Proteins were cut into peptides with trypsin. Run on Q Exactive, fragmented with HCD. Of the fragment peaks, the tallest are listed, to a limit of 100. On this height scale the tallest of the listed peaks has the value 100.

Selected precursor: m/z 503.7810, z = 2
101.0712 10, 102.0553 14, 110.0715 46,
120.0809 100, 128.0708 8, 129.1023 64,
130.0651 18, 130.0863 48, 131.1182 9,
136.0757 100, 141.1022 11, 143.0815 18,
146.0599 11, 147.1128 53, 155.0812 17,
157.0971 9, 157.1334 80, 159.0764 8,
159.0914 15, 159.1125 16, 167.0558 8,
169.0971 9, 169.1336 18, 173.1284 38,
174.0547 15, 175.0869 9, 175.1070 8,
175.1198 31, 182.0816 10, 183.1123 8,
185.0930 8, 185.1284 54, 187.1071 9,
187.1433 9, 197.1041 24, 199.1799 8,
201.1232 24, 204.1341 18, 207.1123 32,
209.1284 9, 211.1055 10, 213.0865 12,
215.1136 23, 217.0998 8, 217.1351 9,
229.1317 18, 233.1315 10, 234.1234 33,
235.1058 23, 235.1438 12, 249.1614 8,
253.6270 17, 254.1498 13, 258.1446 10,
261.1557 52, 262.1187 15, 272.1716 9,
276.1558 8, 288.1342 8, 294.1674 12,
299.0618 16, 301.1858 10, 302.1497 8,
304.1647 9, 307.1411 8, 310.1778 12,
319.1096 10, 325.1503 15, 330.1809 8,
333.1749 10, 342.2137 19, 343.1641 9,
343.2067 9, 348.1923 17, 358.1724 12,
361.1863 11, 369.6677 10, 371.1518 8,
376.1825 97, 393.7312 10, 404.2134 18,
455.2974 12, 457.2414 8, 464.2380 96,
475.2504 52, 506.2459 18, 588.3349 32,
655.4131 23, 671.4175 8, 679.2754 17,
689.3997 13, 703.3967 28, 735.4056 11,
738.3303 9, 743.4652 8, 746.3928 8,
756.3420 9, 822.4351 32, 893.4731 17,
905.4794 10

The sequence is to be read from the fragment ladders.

Taking the precursor at m/z 503.7810 with its charge of 2+, we get a neutral mass of 1005.547 Da.

y ions read from the C-terminal end; the starting point is water plus a proton (19.018):
y1 147.1128: +128.0950 = K
y2 204.1341: +57.0213 = G
y3 261.1557: +57.0216 = G
y4 376.1825: +115.0268 = perhaps D
y5 475.2504: +99.0679 = V
y6 588.3349: +113.0845 = L/I
y7 735.4056: +147.0707 = F
y8 822.4351: +87.0295 = S
y9 893.4731: +71.0380 = A
What remains between the final y ion and the whole peptide (MH+)? 113.08 = L/I

So far the sequence reads LASFLV[115.0268 Da]GGK, with masses in place of the unread parts. I and L are not distinguished.

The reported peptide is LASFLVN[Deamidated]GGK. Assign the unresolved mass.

- N[Deamidated]: calculated 115.027, observed 115.0268
Peptide mass: 1005.549 Da (calculated).

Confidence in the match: confident
Fragment ions:
y1+ 147.1128
y2+ 204.1341
y3+ 261.1557
y4+ 376.1825
y5+ 475.2504
y6+ 588.3349
y7+ 735.4056
y8+ 822.4351
y9+ 893.4731
b2+ 185.1284
y1-H2O+ 129.1023
y1-NH3+ 130.0863
y2-NH3+ 187.1071
y4-H2O+ 358.1724
b3-H2O+ 254.1498
a2+ 157.1334
internal SFL-H2O 330.1809
internal SFL 348.1923
imm. F 120.0809